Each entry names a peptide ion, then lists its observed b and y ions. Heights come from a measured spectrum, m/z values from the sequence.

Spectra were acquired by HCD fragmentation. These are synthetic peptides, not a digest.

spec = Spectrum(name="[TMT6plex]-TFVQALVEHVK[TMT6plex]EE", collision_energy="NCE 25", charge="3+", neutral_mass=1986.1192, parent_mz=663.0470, peaks=[(435.7478,677,"y5++"),(500.2691,302,"y6++"),(549.8033,167,"y7++"),(627.8558,729,"b9++"),(634.3609,937,"y3"),(677.3900,1000,"b10++"),(733.4293,427,"y4"),(776.4504,281,"b5"),(870.4882,354,"y5"),(889.5345,250,"b6"),(999.5308,208,"y6"),(1117.6455,313,"b8")])

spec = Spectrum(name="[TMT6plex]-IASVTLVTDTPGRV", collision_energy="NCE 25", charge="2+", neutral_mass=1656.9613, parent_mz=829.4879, peaks=[(343.2543,260,"b1"),(414.2914,130,"b2"),(428.2616,120,"y4"),(501.3234,70,"b3"),(529.3093,1000,"y5"),(600.3918,120,"b4"),(701.4395,50,"b5"),(745.3839,70,"y7"),(770.9484,170,"b13++"),(814.5236,100,"b6"),(844.4523,80,"y8"),(913.5920,110,"b7"),(1058.5841,110,"y10"),(1129.6666,570,"b9"),(1230.7142,80,"b10"),(1244.6844,80,"y12"),(1315.7216,160,"y13")])

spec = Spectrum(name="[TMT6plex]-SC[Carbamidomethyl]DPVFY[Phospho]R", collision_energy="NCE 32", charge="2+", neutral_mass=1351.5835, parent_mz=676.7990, peaks=[(175.1190,150,"y1"),(317.2022,60,"b1"),(418.1486,30,"y2"),(477.2329,40,"b2"),(565.2170,30,"y3"),(592.2598,1000,"b3"),(689.3126,30,"b4"),(761.3382,880,"y5"),(788.3810,110,"b5"),(876.3652,10,"y6"),(935.4494,50,"b6"),(1178.4791,30,"b7")])

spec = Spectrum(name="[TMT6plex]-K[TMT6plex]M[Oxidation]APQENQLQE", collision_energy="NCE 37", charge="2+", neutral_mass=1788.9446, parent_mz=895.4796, peaks=[(148.0604,58,"y1"),(276.1190,348,"y2"),(389.2031,87,"y3"),(515.8096,319,"b5++"),(517.2617,14,"y4"),(580.3309,449,"b6++"),(587.4281,725,"b1"),(637.3524,913,"b7++"),(701.3817,1000,"b8++"),(734.4635,203,"b2"),(757.9237,159,"b9++"),(805.5006,203,"b3"),(821.9530,43,"b10++"),(985.4585,43,"y8"),(1030.6119,58,"b5"),(1159.6545,58,"b6"),(1273.6975,58,"b7"),(1401.7561,14,"b8")])

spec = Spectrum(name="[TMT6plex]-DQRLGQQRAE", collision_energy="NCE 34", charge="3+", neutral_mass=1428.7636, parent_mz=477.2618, peaks=[(148.0604,90,"y1"),(219.0975,30,"y2"),(315.1821,70,"b3++"),(345.1971,640,"b1"),(371.7241,20,"b4++"),(375.1987,20,"y3"),(400.2348,20,"b5++"),(464.2641,50,"b6++"),(473.2557,50,"b2"),(479.2649,60,"y8++"),(503.2572,50,"y4"),(528.2934,50,"b7++"),(543.2941,1000,"y9++"),(631.3158,30,"y5"),(688.3373,100,"y6"),(801.4213,60,"y7")])

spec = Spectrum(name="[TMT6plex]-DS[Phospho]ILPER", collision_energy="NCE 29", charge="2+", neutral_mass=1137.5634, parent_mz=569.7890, peaks=[(175.1190,640,"y1"),(304.1616,30,"y2"),(345.1971,370,"b1"),(401.2143,1000,"y3"),(512.1955,210,"b2"),(514.2984,250,"y4"),(625.2796,40,"b3"),(627.3824,370,"y5"),(738.3636,550,"b4"),(794.3808,100,"y6"),(964.4590,120,"b6")])

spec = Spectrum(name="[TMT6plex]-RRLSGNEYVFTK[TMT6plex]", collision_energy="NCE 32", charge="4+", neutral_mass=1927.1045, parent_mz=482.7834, peaks=[(239.1653,40,"y2++"),(305.1891,10,"b6+++"),(312.6996,40,"y3++"),(348.2033,370,"b7+++"),(376.2757,370,"y1"),(402.5578,160,"b8+++"),(435.5806,20,"b9+++"),(457.2801,80,"b6++"),(477.3234,660,"y2"),(521.8014,1000,"b7++"),(603.3331,890,"b8++"),(624.3918,530,"y3"),(652.8672,450,"b9++"),(723.4603,40,"y4"),(726.4015,70,"b10++")])

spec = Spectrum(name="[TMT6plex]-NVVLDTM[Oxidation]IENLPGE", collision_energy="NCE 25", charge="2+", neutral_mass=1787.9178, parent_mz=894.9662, peaks=[(302.1347,1000,"y3"),(770.4610,59,"b5"),(1018.5441,118,"b7"),(1487.7977,235,"b11")])

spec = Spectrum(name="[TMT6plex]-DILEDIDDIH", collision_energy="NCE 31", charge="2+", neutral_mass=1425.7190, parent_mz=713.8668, peaks=[(156.0768,1000,"y1"),(269.1608,260,"y2"),(345.1971,60,"b1"),(384.1878,60,"y3"),(458.2812,70,"b2"),(499.2147,30,"y4"),(571.3653,90,"b3"),(612.2988,50,"y5"),(700.4079,100,"b4"),(727.3257,10,"y6"),(815.4348,270,"b5"),(928.5189,50,"b6"),(1043.5458,70,"b7"),(1158.5728,530,"b8"),(1271.6569,180,"b9")])

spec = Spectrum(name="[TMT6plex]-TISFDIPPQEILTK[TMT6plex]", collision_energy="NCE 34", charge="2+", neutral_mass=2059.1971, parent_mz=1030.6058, peaks=[(331.2179,210,"b1"),(376.2757,210,"y1"),(444.3019,210,"b2"),(477.3234,230,"y2"),(529.3264,20,"y7++"),(531.3340,150,"b3"),(577.8528,270,"y8++"),(590.4075,180,"y3"),(678.4024,120,"b4"),(703.4915,90,"y4"),(793.4293,1000,"b5"),(832.5341,40,"y5"),(906.5134,570,"b6"),(960.5927,30,"y6"),(1003.5662,50,"b7"),(1057.6455,100,"y7"),(1154.6982,560,"y8"),(1267.7823,100,"y9"),(1357.7201,10,"b10"),(1382.8092,20,"y10"),(1616.9097,10,"y12")])

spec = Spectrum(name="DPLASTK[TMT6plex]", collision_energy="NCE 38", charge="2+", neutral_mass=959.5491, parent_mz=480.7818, peaks=[(213.0870,480,"b2"),(326.1711,410,"b3"),(376.2757,440,"y1"),(397.2082,170,"b4"),(477.3234,360,"y2"),(564.3555,1000,"y3"),(635.3926,980,"y4"),(748.4766,200,"y5")])